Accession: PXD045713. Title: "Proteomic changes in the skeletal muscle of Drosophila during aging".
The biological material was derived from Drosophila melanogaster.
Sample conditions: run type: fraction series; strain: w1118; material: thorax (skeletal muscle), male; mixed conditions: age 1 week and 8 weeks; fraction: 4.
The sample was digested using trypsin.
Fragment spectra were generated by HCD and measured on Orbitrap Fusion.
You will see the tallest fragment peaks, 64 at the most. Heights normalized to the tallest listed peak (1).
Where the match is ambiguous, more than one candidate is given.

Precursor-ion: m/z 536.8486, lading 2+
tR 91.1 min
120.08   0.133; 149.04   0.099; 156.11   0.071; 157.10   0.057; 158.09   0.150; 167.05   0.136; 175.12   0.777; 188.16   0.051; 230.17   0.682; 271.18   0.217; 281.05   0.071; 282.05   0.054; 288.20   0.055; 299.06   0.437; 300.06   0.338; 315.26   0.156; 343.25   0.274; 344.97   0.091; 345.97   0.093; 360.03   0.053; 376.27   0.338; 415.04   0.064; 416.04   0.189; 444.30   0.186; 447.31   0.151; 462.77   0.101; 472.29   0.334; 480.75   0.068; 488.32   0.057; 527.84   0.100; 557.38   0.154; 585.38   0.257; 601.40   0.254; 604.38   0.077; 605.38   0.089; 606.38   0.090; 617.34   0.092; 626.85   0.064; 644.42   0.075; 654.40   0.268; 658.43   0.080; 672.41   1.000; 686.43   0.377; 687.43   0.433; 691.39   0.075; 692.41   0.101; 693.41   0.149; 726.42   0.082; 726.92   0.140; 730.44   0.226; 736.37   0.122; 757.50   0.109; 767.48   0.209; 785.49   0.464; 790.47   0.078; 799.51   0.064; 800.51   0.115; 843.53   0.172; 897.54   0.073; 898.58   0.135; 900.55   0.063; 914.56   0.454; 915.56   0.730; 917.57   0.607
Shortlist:
  [+229.1629]-LELSILR [likely]
  [+229.1629]-LELSLIR [unlikely]
Identified fragments for the first candidate:
m/z 158.09: y1-NH3
m/z 175.12: y1
m/z 230.17: intact tag
m/z 271.18: y2-NH3
m/z 288.20: y2
m/z 315.26: a1
m/z 343.25: b1
m/z 444.30: a2
m/z 472.29: b2
m/z 488.32: y4
m/z 527.84: precursor-H2O++
m/z 557.38: a3
m/z 585.38: b3
m/z 601.40: y5
m/z 644.42: a4
m/z 654.40: b4-H2O
m/z 672.41: b4
m/z 730.44: y6
m/z 757.50: a5
m/z 767.48: b5-H2O
m/z 785.49: b5
m/z 898.58: b6